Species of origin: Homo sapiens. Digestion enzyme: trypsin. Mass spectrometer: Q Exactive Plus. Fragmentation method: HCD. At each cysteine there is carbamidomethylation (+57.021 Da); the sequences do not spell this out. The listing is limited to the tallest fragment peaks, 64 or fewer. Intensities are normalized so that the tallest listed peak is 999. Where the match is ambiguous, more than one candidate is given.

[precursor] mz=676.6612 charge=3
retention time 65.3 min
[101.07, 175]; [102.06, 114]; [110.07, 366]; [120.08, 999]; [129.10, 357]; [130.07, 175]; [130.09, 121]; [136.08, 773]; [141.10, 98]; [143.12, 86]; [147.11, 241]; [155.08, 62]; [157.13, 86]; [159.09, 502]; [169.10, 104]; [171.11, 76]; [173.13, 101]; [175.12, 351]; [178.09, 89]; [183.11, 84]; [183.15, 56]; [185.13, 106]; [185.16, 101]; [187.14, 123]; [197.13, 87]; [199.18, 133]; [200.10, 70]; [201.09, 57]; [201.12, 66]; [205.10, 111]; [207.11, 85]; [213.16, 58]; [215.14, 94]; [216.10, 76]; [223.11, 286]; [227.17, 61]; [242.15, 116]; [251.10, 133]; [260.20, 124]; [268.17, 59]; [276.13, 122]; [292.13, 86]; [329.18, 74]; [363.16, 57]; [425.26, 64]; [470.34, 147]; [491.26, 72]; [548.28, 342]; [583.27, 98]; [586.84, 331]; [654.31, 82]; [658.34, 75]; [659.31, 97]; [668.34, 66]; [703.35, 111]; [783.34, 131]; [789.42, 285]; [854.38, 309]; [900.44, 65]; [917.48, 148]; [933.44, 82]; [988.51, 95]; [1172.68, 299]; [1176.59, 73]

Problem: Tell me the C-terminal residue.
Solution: R = arginine.

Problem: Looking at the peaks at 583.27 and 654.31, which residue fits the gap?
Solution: Here the gap is 71.04, a match for alanine (A) with its residue mass of 71.04.

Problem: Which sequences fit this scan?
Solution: HM[Oxidation]QAVAEAWAQLQGSSAAR
ID confidence: 0.99

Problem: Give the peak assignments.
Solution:
mz,ion
101.07,imm(Q)
102.06,imm(E)
110.07,imm(H)
159.09,imm(W)
175.12,y1
242.15,AVA internal
491.26,y5
548.28,y6
583.27,b5
654.31,b6
659.31,y7-NH3
783.34,b7
789.42,y8
854.38,b8
900.44,y9-NH3
917.48,y9
988.51,y10